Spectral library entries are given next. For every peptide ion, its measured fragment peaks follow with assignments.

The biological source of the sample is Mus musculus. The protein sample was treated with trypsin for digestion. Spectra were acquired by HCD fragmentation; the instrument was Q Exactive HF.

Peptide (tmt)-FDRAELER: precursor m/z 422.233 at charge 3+
120.081 Th / 51 [immonium F]
136.076 Th / 2
154.061 Th / 6
158.093 Th / 20 [y1-NH3]
162.091 Th / 3
171.149 Th / 7
173.092 Th / 3 [internal AE-CO]
175.119 Th / 100 [y1]
176.160 Th / 3
181.097 Th / 3
188.160 Th / 5
191.118 Th / 7
197.129 Th / 9
201.087 Th / 7 [internal AE]
212.103 Th / 2
215.139 Th / 11 [internal EL-CO]
225.123 Th / 3 [internal EL-H2O]
226.119 Th / 5
227.103 Th / 5
230.170 Th / 50 [intact tag]
230.176 Th / 3
243.134 Th / 8 [internal EL]
248.181 Th / 30
248.187 Th / 2
252.098 Th / 3
255.109 Th / 7
260.176 Th / 8
269.125 Th / 9
287.135 Th / 9 [y2-NH3]
287.191 Th / 3
301.425 Th / 13
304.161 Th / 15 [y2]
314.171 Th / 3 [internal AEL]
340.161 Th / 3
349.244 Th / 14 [a1]
357.188 Th / 3 [internal RAE]
376.275 Th / 18
377.239 Th / 13 [b1]
382.208 Th / 3
387.217 Th / 3 [y6++]
394.265 Th / 3
410.729 Th / 9
415.250 Th / 11
417.246 Th / 23 [y3]
424.727 Th / 12 [b5++]
455.188 Th / 3
491.281 Th / 8
492.266 Th / 32 [b2]
509.293 Th / 23
528.278 Th / 9 [y4-H2O]
546.289 Th / 17 [y4]
546.381 Th / 10
547.385 Th / 12
599.313 Th / 3 [y5-H2O]
603.345 Th / 9
617.326 Th / 22 [y5]
627.310 Th / 3
631.341 Th / 15 [b3-NH3]
656.436 Th / 3
690.321 Th / 3
691.319 Th / 3
702.377 Th / 8 [b4-NH3]
831.418 Th / 6 [b5-NH3]
871.427 Th / 6 [y7-NH3]
Conf.: 99%

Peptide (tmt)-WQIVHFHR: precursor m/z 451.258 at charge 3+
120.081 Th / 5 [immonium F]
155.093 Th / 7
156.077 Th / 4
157.109 Th / 2 [y1-H2O]
158.093 Th / 11 [y1-NH3]
159.092 Th / 4 [immonium W]
166.061 Th / 7
173.150 Th / 4
175.119 Th / 50 [y1]
175.156 Th / 3
176.160 Th / 7
180.088 Th / 3
187.087 Th / 2
196.076 Th / 3
197.128 Th / 2
212.118 Th / 4
213.102 Th / 6
213.685 Th / 8
220.108 Th / 2
230.170 Th / 25 [intact tag]
230.177 Th / 3
234.135 Th / 4
236.150 Th / 3
237.135 Th / 6 [internal VH]
247.197 Th / 5
250.147 Th / 4
252.146 Th / 13
257.140 Th / 17 [internal HF-CO]
258.660 Th / 4
268.108 Th / 6
277.141 Th / 4
278.125 Th / 6
285.135 Th / 30 [internal HF]
287.192 Th / 2
294.167 Th / 4 [y2-H2O]
295.151 Th / 19 [y2-NH3]
298.656 Th / 3 [y4++]
301.425 Th / 3
302.161 Th / 3
304.218 Th / 7
312.178 Th / 17 [y2]
369.156 Th / 2
384.203 Th / 4 [internal VHF]
387.255 Th / 2
388.254 Th / 10 [a1]
399.214 Th / 3
404.183 Th / 16
415.250 Th / 8
416.249 Th / 38 [b1]
433.276 Th / 28
442.220 Th / 7 [y3-NH3]
459.246 Th / 32 [y3]
499.287 Th / 2
516.314 Th / 16 [a2]
543.306 Th / 2
544.309 Th / 100 [b2]
579.279 Th / 4 [y4-NH3]
596.306 Th / 27 [y4]
612.371 Th / 3
629.398 Th / 12 [a3]
657.393 Th / 24 [b3]
695.374 Th / 8 [y5]
728.466 Th / 2 [a4]
756.462 Th / 7 [b4]
Conf.: 99%